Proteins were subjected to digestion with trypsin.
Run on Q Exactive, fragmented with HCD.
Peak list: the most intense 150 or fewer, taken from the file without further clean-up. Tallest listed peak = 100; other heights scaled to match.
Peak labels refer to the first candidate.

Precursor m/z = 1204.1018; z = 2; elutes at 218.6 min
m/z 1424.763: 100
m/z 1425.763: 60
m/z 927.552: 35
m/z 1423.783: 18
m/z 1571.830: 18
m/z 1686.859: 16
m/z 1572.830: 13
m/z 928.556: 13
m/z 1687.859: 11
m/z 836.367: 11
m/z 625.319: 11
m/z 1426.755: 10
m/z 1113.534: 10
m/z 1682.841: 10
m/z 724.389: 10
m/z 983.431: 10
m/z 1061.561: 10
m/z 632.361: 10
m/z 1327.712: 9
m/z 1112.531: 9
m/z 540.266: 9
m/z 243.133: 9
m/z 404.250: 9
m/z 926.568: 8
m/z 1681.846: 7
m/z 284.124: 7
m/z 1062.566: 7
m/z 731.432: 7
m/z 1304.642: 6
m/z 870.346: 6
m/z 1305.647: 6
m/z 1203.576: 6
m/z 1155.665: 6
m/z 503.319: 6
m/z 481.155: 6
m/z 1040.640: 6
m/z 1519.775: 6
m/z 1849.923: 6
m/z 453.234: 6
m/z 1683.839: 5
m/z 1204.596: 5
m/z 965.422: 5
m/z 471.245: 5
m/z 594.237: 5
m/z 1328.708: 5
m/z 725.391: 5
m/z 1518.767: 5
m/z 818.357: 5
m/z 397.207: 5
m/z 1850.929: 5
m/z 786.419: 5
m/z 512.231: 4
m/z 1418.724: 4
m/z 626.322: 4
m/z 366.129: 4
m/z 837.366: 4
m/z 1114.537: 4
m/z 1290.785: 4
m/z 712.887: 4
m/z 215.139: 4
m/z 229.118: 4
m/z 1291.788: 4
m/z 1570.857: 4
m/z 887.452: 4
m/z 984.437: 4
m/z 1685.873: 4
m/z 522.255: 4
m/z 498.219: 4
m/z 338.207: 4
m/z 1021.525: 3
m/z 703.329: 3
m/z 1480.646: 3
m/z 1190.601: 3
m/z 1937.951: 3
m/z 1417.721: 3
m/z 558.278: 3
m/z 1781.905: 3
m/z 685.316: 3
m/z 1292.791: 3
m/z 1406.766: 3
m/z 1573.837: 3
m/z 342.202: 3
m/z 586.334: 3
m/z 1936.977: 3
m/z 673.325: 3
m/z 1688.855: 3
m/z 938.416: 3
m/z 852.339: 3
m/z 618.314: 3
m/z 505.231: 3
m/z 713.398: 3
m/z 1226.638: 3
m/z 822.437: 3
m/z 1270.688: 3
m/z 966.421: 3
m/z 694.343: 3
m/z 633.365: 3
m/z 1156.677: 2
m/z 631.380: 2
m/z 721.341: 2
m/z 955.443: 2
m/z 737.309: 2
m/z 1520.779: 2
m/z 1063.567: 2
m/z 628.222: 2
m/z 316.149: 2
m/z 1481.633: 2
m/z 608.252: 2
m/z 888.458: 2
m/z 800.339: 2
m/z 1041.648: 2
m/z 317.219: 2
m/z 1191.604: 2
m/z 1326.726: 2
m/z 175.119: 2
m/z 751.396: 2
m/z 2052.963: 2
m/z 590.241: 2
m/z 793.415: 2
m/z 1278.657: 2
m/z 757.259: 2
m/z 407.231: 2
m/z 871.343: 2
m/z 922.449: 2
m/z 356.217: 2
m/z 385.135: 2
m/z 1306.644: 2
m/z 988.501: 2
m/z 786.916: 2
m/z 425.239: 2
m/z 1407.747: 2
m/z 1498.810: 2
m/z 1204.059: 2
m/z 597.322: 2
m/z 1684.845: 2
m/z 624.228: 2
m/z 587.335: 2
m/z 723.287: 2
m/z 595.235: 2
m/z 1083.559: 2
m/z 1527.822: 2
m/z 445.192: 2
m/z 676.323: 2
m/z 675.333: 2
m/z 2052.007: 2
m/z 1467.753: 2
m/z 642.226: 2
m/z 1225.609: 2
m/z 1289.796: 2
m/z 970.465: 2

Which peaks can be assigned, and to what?
317.219: y3; 404.250: y4; 503.319: y5; 632.361: y6; 731.432: y7; 927.552: y9; 1040.640: y10; 1155.665: y11; 1270.688: y12; 1327.712: y13; 1424.763: y14; 712.887: y14²⁺; 1571.830: y15; 786.419: y15²⁺; 1686.859: y16; 1849.923: y17; 243.133: b2; 356.217: b3; 471.245: b4; 558.278: b5; 721.341: b6; 836.367: b7; 983.431: b8; 1480.646: b13; 1407.747: y14-NH3; 338.207: b3-H2O; 453.234: b4-H2O; 540.266: b5-H2O; 703.329: b6-H2O; 818.357: b7-H2O; 965.422: b8-H2O; 215.139: a2; 955.443: a8; 229.118: int LD; 316.149: int LDS; 342.202: int LLD; 366.129: int DSY; 385.135: int PGDD; 425.239: int DIPV; 481.155: int DSYD; 498.219: int PGDDI; 633.365: y6 isotope; 786.916: y15²⁺ isotope; 837.366: b7 isotope; 928.556: y9 isotope; 966.421: b8-H2O isotope; 984.437: b8 isotope; 1041.648: y10 isotope; 1156.677: y11 isotope; 1328.708: y13 isotope; 1425.763: y14 isotope; 1426.755: y14 2nd isotope; 1572.830: y15 isotope; 1573.837: y15 2nd isotope; 1687.859: y16 isotope; 1688.855: y16 2nd isotope; 1850.929: y17 isotope

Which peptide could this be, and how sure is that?
ELLDSYDFPGDDIPVVQ[+0.9840]VSGLK
Estimated confidence: very strong, 99%

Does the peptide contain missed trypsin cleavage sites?
Missed sites: 0.

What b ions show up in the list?
b2, b3, b4, b5, b6, b7, b8 and b13.

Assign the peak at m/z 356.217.
m/z 356.217: b3, the first 3 residues (ELL), charge 1+.